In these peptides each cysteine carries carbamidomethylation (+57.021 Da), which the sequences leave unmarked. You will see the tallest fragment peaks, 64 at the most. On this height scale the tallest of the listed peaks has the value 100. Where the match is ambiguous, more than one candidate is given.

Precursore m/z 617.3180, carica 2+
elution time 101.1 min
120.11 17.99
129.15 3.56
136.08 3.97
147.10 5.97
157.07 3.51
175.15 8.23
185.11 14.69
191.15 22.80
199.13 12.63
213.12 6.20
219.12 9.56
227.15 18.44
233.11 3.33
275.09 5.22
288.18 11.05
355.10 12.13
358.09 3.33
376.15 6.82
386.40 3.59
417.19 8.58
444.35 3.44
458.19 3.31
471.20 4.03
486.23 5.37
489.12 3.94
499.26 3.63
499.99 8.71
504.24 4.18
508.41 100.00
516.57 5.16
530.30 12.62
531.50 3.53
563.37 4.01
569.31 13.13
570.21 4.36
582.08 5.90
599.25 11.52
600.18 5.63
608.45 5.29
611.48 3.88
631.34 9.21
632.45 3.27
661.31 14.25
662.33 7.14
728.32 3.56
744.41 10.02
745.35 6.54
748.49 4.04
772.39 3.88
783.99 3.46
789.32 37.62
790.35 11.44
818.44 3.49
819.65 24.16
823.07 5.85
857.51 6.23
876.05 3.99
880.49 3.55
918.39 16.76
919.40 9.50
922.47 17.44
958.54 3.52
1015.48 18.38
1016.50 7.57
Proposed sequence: AFPEQMLELR
Probability correct: 99%
Mods: none; Elemental formula: C55H88N14O16S; Theoretical neutral mass: 1232.6223 Da; Share of listed intensity explained: 52%; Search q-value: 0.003; Organism: Mus musculus
Marked peaks:
120.11 imm(F)
157.07 y1-H2O+
175.15 y1+
191.15 a2+
219.12 b2+
288.18 y2+ or a3+
417.19 y3+
508.41 y8++
530.30 y4+
531.50 y4+ 13C
608.45 p-H2O++
661.31 y5+
662.33 y5+ 13C
772.39 y6-NH3+
789.32 y6+
790.35 y6+ 13C
918.39 y7+
919.40 y7+ 13C
1015.48 y8+
1016.50 y8+ 13C

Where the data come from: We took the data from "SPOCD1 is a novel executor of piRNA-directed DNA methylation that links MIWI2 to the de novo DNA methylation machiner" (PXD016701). Sample organism: Mus musculus. Experimental condition: material: foetal testis; time: embryonic day 16.5; genotype: Spocd1 HA-tagged (Spocd1HA/+); treatment: benzonase; extract: anti-HA immunoprecipitation. Protease for the digest: trypsin. Recorded with HCD fragmentation (instrument: Orbitrap Fusion Lumos). Low-resolution MS/MS; allow 0.5 m/z on fragment masses.